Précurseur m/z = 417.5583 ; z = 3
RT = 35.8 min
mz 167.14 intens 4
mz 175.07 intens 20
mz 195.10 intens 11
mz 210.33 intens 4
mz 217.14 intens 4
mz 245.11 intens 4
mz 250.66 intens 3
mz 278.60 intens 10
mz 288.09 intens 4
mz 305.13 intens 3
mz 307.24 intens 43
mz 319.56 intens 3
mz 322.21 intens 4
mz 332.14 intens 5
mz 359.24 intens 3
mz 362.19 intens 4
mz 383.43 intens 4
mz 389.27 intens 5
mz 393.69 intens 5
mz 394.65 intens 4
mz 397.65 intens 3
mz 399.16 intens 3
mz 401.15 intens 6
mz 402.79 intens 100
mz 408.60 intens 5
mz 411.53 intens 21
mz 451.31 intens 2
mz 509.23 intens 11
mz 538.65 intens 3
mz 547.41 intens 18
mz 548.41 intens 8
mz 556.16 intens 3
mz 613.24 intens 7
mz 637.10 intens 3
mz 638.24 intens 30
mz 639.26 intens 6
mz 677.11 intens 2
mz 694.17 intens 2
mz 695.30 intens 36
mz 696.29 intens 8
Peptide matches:
1) [+304.2071]-GFEGHPFR [almost certain]
Formula: C52[13C]7H84N14[15N]2O14 | Matched intensity: 50% | Bonds covered: 6 of 7 | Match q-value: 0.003
Fragment ions: {"y1": 175.07, "y4²⁺": 278.60, "y2-NH3": 305.13, "y5²⁺": 307.24, "y2": 322.21, "b1": 362.19, "y3-H2O": 401.15, "parent-H2O³⁺": 411.53, "b2": 509.23, "y4": 556.16, "y5": 613.24, "b3": 638.24, "b3+i": 639.26, "b4": 695.30, "b4+i": 696.29}

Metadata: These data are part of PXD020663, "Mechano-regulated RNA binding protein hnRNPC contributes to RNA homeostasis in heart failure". The sample material stems from Homo sapiens. Proteins were subjected to digestion with trypsin. Instrument = Orbitrap Fusion Lumos; fragmentation = CID. The fragment scans are low resolution (about ±0.5 m/z).